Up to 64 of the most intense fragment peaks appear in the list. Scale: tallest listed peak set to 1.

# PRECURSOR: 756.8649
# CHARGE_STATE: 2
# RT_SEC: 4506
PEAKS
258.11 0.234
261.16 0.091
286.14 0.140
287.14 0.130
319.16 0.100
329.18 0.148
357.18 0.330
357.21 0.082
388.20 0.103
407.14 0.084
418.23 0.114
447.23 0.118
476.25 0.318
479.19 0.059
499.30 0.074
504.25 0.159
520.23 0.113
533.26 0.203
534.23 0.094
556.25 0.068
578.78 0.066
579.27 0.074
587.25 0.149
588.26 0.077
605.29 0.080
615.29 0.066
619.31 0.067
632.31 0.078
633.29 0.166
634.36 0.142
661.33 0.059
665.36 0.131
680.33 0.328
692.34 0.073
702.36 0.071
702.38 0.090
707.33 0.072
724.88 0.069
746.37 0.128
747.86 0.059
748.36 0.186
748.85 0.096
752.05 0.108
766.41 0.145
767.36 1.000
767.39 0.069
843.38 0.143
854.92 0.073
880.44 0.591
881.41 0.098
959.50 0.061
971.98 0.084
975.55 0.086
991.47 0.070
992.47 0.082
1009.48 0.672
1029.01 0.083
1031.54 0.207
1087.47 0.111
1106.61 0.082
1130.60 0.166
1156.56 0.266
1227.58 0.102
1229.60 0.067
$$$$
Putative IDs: {"VGEAFEISFDVDGK": "99%"}
Formula: C68H101N15O24 | Calculated monoisotopic mass: 1511.7144 Da | Matched intensity: 56% | Measured neutral mass: 1511.715 Da
Assignments:
- internal GEA, 258.11
- b3, 286.14
- y3, 319.16
- a4, 329.18
- b4, 357.18
- y4, 418.23
- b5, 504.25
- y5, 533.26
- y10^2, 578.78
- y11-18^2, 605.29
- b6, 633.29
- y6, 680.33
- y13^2, 707.33
- b7, 746.37
- precursor-18^2, 747.86
- precursor-17^2, 748.36
- y7, 767.36
- y8, 880.44
- y9-18, 991.47
- y9-17, 992.47
- y9, 1009.48
- y10, 1156.56
- y11, 1227.58

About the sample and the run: This one is from Adineta vaga. Experimental condition: material: whole animal soluble protein extract. The peptides come from proteins digested with trypsin. The peptides were measured on timsTOF Pro.